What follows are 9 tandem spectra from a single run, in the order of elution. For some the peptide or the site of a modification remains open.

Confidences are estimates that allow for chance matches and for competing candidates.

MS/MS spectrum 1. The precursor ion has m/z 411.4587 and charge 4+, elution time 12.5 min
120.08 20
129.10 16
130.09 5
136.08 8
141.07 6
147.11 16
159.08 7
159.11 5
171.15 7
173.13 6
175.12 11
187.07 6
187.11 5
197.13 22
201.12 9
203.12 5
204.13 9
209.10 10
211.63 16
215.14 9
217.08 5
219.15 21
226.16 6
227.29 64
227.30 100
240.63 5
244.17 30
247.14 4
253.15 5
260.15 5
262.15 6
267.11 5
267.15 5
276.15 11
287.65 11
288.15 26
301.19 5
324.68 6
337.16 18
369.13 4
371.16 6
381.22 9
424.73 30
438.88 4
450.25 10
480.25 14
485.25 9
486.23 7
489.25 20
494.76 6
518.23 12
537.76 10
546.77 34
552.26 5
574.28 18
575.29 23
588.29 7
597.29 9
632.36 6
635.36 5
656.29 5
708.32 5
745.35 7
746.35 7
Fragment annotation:
ion	m/z
y1	175.12
b2	209.10
y4++	260.15
b5-H2O++	267.15
b5++	276.15
y5++	324.68
b3	337.16
y6++	381.22
y7++	424.73
b4	450.25
y8-H2O++	480.25
y8++	489.25
y9-H2O++	537.76
y9++	546.77
y10-H2O++	588.29
y10++	597.29
Putative IDs:
- AHQITDESLESTRR (99%)
Bonds covered: 10 of 13
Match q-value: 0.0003
Taxon: Homo sapiens
Stretches of unproven order: A1-H2, S11-R13

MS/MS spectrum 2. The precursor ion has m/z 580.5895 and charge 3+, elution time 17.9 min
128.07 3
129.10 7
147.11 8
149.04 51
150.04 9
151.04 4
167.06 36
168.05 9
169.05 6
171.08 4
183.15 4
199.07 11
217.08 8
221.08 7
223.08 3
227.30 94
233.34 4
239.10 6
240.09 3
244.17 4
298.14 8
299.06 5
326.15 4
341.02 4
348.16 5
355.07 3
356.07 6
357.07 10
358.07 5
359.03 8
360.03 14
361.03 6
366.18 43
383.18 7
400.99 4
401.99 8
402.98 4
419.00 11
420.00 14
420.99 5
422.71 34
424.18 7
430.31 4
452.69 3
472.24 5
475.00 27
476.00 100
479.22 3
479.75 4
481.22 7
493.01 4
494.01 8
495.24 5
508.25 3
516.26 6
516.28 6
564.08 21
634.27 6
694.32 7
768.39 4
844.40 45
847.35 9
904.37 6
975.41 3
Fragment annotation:
ion	m/z
y1-H2O	129.10
y1	147.11
y2	244.17
y7++	424.18
y8++	452.69
b6	508.25
b8	694.32
y7	847.35
y8	904.37
y9	975.41
Putative IDs:
- QGGPPAADAAGPDDM[Oxidation]EPK (90%)
Bonds covered: 7 of 17
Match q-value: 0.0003
Taxon: Homo sapiens
Stretches of unproven order: Q1-A6, A7-D8, P12-E16

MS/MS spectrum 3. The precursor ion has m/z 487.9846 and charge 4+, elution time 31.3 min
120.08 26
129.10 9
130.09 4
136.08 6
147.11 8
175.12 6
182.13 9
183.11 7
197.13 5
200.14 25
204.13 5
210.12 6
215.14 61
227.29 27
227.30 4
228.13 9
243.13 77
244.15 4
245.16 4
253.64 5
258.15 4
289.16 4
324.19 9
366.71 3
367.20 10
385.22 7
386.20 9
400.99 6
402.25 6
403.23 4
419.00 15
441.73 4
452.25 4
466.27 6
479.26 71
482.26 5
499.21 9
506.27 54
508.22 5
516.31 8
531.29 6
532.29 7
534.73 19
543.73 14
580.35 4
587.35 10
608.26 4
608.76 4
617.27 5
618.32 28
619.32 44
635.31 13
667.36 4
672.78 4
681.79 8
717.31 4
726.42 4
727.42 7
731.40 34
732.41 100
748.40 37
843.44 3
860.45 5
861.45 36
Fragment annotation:
ion	m/z
imm. F	120.08
y1-H2O	129.10
y1-NH3	130.09
y1	147.11
y2-NH3	258.15
y3-H2O	385.22
y3-NH3	386.20
y3	403.23
b9-H2O++	499.21
b9++	508.22
y4	516.31
b10-H2O++	534.73
b10++	543.73
y5	587.35
b11-H2O++	608.26
b11-H2O++ isotope	608.76
b11++	617.27
y11-H2O++	635.31
b12-H2O++	672.78
b12++	681.79
b13++	717.31
Putative IDs:
- EDGGFRHSEAFEALQQK (90%)
Bonds covered: 7 of 16
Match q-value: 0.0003
Taxon: Homo sapiens
Stretches of unproven order: E1-E9

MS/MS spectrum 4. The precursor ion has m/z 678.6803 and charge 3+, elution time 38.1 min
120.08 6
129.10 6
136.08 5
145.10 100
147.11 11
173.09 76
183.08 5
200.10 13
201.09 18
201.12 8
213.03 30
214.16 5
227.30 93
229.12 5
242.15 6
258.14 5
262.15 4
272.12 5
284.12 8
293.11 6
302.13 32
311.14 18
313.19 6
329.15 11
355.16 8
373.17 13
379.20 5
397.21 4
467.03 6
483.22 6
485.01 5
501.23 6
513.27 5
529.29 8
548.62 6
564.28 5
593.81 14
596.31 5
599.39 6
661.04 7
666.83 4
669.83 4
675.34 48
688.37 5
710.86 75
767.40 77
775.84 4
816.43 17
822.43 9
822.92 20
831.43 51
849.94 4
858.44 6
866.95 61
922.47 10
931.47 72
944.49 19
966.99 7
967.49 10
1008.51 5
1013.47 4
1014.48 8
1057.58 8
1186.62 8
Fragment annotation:
ion	m/z
y1-H2O	129.10
imm. Y	136.08
a2	145.10
y1	147.11
b2	173.09
internal AE-H2O	183.08
internal AQ	200.10
internal AE	201.09
internal QL-CO	214.16
internal QL	242.15
y2-NH3	258.14
internal AEA	272.12
b3-H2O	284.12
internal YE	293.11
b3	302.13
internal EAQ-H2O	311.14
internal AQL	313.19
internal EAQ	329.15
b4-H2O	355.16
b4	373.17
b5-H2O	483.22
b5	501.23
y9++	529.29
y10++	593.81
b6-H2O	596.31
y11-NH3++	666.83
y11++	675.34
y5	688.37
y12++	710.86
y13++	767.40
y7	816.43
y14-H2O++	822.43
y14-NH3++	822.92
y14++	831.43
y15-NH3++	858.44
y15++	866.95
y16-H2O++	922.47
y16++	931.47
y8	944.49
y17++	966.99
y17++ isotope	967.49
y9	1057.58
y10	1186.62
Putative IDs:
- TAEAQLAYELQGAREQQK (99%)
Bonds covered: 13 of 17
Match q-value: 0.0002
Taxon: Homo sapiens
Stretches of unproven order: G12-A13, R14-Q17

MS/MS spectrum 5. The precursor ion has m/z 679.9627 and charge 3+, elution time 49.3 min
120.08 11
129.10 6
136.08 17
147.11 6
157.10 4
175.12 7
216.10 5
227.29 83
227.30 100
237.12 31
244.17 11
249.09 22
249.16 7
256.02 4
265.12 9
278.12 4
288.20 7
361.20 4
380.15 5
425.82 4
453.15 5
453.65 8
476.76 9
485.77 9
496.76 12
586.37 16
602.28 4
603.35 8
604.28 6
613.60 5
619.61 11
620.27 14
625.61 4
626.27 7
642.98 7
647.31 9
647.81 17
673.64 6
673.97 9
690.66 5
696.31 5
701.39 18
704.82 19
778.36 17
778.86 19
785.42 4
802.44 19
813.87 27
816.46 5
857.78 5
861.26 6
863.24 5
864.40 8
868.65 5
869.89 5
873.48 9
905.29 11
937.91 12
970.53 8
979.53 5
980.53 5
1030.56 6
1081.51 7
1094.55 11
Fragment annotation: none
Putative IDs: no peptide assigned

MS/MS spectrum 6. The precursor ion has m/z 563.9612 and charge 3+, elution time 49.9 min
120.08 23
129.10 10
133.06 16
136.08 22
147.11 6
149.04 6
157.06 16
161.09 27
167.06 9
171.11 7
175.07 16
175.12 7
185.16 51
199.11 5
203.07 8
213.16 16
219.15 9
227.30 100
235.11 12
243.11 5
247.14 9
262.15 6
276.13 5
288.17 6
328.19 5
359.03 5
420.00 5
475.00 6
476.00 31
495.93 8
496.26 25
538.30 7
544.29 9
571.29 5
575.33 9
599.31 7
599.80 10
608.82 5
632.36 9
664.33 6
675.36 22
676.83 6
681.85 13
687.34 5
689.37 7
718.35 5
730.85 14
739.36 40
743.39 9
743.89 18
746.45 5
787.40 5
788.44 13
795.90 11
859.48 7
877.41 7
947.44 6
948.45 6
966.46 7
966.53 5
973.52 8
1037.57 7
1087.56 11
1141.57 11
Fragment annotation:
ion	m/z
imm. F	120.08
imm. Y	136.08
y1	175.12
a2	185.16
b2	213.16
y2	262.15
b3	328.19
y4	538.30
y9++	544.29
y10-H2O++	599.31
y10-NH3++	599.80
y5	675.36
y11++	681.85
y12-NH3++	730.85
y12++	739.36
y13-NH3++	787.40
y6	788.44
y13++	795.90
y7	859.48
y8	973.52
y9	1087.56
Putative IDs:
- VLDFQNNAIHYISR (99%)
Bonds covered: 11 of 13
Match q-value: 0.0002
Taxon: Homo sapiens
Stretches of unproven order: F4-Q5, Y11-I12

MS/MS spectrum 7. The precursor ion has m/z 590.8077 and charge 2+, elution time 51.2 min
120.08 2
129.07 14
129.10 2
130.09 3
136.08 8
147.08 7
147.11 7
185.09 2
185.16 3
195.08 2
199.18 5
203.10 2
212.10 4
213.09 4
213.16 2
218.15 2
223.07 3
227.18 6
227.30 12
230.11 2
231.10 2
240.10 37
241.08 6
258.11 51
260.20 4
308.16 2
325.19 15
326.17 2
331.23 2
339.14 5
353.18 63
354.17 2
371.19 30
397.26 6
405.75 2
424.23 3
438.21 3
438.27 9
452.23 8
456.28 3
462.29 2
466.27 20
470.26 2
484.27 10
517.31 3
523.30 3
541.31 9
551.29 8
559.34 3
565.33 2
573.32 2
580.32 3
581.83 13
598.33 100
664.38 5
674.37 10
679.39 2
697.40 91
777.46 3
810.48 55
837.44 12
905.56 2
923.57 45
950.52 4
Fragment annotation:
ion	m/z
y1-H2O	129.10
y1-NH3	130.09
imm. Y	136.08
y1	147.11
a2	203.10
b2-H2O	213.09
y2	218.15
b2	231.10
b3-H2O	326.17
y3	331.23
y5	559.34
y6	674.37
y7	837.44
y8	950.52
Putative IDs:
- ETLYDEVLAK (90%)
Bonds covered: 7 of 9
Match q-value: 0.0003
Taxon: Homo sapiens
Stretches of unproven order: E1-T2, E6-V7

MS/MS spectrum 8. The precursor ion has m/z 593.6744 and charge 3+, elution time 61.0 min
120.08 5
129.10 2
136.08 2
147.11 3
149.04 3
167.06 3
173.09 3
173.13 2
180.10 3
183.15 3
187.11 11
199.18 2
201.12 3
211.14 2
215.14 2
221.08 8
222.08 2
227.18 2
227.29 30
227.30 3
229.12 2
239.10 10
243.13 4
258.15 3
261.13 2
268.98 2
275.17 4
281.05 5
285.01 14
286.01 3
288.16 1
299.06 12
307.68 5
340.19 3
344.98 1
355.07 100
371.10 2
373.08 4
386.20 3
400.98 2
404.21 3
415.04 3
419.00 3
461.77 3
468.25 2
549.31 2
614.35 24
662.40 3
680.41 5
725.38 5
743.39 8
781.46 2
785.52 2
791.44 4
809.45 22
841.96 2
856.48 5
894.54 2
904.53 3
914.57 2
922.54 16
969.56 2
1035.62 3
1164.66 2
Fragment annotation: none
Putative IDs: unassigned
A peptide near this m/z would explain some peaks: EIRPALELLEPIEQK (3+, m/z 593.34): y1 147.11, b2 243.13, y2 275.17, y3 404.21, y5 614.35, b6 680.41, y6 743.39, b7 809.45, y7 856.48, b8 922.54, y8 969.56, b9 1035.62, b10 1164.66

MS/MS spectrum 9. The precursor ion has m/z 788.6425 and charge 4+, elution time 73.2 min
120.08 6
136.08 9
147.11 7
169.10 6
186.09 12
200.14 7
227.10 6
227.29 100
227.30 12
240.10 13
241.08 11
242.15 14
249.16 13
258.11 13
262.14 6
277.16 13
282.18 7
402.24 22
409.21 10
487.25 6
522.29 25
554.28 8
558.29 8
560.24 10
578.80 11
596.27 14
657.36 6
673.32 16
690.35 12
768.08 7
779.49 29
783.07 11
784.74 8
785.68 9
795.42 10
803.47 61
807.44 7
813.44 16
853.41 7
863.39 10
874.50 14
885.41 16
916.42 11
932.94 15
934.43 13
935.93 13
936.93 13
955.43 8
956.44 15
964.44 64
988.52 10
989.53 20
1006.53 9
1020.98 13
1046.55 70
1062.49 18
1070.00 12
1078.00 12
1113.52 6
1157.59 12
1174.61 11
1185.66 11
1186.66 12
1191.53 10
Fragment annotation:
ion	m/z
imm. F	120.08
y1	147.11
y3-NH3++	200.14
b2	242.15
b7-H2O	795.42
y6	807.44
b7	813.44
y15-CH4SO++	853.41
y15++	885.41
y16++	935.93
y17-H2O++	955.43
y17++	964.44
y8-H2O	988.52
y8	1006.53
y18++	1020.98
y19++	1078.00
y20++	1113.52
Putative IDs:
- LQELESLIANLGTGDEM[Oxidation]VTDQAFEDRLK (90%)
Bonds covered: 11 of 27
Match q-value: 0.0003
Taxon: Homo sapiens
Stretches of unproven order: L1-Q2, E3-L7, G14-D20, Q21-A22, F23-L27

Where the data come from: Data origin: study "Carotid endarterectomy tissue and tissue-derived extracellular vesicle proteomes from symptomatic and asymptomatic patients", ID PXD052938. In terms of species, the sample is from Homo sapiens. Proteolysis: trypsin. Instrument: Orbitrap Exploris 480 (fragmentation by HCD).